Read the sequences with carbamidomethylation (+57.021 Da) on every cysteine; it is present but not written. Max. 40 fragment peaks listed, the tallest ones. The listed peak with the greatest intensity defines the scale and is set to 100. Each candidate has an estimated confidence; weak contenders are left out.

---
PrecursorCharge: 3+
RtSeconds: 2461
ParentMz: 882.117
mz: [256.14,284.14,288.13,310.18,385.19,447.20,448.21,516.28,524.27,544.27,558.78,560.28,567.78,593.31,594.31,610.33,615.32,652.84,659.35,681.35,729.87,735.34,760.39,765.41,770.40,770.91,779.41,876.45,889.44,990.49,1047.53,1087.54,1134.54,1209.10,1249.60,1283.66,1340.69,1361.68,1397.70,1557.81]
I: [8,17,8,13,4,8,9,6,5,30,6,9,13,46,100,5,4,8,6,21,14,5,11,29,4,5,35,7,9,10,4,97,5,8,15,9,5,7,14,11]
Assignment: KVGTFFTEHSLGGPVPTETVAENAR (confident)
Modified residues: none; Formula: C117H182N32O38; Calculated mass: 2643.3293 Da; Share of listed intensity explained: 55%; Bonds covered: 13 of 24; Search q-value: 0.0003; Protein's organism: Psylliodes chrysocephalus
Peak labels: 560.28 y5, 659.35 y6 +V, 760.39 y7 +T, 889.44 y8 +E, 990.49 y9 +T, 1087.54 y10 +P, 544.27 y10++, 1283.66 y12 +PV, 1340.69 y13 +G, 1397.70 y14 +G, 1209.10 y23++, 1047.53 b9, 524.27 b9++, 567.78 b10++ +S, 652.84 b12++ +LG, 1361.68 b13 +G, 681.35 b13++, 729.87 b14++ +P, 1557.81 b15 +V, 779.41 b15++, 516.28 b5-NH3, 558.78 b10-H2O++, 615.32 b11-H2O++, 770.40 b15-H2O++

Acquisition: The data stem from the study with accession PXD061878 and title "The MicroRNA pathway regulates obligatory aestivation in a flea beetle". The material is from Psylliodes chrysocephalus. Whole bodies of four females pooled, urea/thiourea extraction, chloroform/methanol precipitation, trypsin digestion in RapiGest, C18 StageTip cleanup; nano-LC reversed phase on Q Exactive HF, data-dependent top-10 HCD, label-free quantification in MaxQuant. Sample details: material: whole body, adult females (pool of 4). The digesting enzyme was trypsin. Note that fragmentation was by HCD.